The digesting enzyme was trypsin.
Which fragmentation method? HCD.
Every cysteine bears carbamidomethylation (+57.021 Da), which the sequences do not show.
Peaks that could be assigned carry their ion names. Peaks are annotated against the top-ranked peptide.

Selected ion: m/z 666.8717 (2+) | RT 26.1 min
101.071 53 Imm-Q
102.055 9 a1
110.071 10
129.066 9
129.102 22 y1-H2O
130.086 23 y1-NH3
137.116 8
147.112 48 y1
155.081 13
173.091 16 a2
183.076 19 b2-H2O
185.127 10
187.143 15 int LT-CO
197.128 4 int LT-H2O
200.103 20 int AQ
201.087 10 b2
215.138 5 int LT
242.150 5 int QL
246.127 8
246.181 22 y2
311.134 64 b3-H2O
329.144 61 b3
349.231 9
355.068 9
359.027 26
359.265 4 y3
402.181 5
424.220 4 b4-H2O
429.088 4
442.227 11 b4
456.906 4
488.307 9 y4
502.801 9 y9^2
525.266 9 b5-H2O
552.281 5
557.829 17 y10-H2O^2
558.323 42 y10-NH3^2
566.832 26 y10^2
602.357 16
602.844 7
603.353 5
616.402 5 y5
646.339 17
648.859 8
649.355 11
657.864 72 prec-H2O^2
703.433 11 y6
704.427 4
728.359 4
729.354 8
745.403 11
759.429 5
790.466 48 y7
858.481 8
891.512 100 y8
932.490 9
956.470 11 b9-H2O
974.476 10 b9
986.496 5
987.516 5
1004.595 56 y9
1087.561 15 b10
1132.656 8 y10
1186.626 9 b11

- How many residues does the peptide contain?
  A total of 12 residues.

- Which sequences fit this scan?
  1. EAQLTSSKEIVK [confident, 99%]